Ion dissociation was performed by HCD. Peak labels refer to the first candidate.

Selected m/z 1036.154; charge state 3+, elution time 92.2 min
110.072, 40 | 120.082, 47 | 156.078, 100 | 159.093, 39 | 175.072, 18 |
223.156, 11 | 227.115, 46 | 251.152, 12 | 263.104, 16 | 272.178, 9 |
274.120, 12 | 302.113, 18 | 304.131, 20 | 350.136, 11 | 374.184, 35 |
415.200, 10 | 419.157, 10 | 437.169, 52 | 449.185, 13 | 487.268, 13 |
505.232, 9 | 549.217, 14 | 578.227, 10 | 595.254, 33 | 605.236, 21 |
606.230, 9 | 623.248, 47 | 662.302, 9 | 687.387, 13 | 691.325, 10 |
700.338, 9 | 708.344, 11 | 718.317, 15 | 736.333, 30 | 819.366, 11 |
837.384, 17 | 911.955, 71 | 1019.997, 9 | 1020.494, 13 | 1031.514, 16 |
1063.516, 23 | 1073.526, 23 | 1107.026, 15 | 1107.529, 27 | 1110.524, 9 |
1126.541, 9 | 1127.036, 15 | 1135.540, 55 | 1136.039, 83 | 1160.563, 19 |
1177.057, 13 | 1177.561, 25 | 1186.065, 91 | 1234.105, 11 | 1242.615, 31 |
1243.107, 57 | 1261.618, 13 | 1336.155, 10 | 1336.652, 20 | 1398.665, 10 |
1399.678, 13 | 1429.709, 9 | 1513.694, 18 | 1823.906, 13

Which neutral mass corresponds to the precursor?
First m/z − 1.00728, then × 3: 3105.440 Da.

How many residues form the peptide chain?
It contains 29 residues.

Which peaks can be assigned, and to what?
{"y1": 156.078, "y2": 227.115, "y3": 374.184, "y4": 487.268, "y6": 687.387, "y10": 1073.526, "y11": 1160.563, "y12": 1261.618, "y13": 1398.665, "y14": 1513.694, "y17(2+)": 911.955, "y19(2+)": 1019.997, "y20(2+)": 1063.516, "y21(2+)": 1107.026, "y22(2+)": 1135.540, "y23(2+)": 1186.065, "y24(2+)": 1242.615, "b2": 175.072, "b4": 437.169, "b5": 623.248, "b6": 736.333, "b7": 837.384, "y22-H2O(2+)": 1126.541, "y23-H2O(2+)": 1177.057, "b3-H2O": 304.131, "b4-H2O": 419.157, "b5-H2O": 605.236, "b6-H2O": 718.317, "b7-H2O": 819.366, "a5": 595.254, "int(FD)": 263.104, "int(DW-CO)": 274.120, "int(DW)": 302.113, "int(SFD)": 350.136, "int(DWL)": 415.200, "int(FDW)": 449.185, "imm. H": 110.072, "imm. F": 120.082, "imm. W": 159.093, "y19(2+)+i": 1020.494, "y21(2+)+i": 1107.529, "y22-H2O(2+)+i": 1127.036, "y22(2+)+i": 1136.039, "y23-H2O(2+)+i": 1177.561, "y24(2+)+i": 1243.107, "y13+i": 1399.678}

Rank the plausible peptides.
  SSFDWLTGSSTDPLVDHTSPSSDSLLFAH (confidence 0.99)

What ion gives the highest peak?
The peak at m/z 156.078 comes from y1, that is, the last residue (H), charge 1+.

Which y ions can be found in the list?
y1, y2, y3, y4, y6, y10, y11, y12, y13, y14, y17, y19, y20, y21, y22, y23 and y24.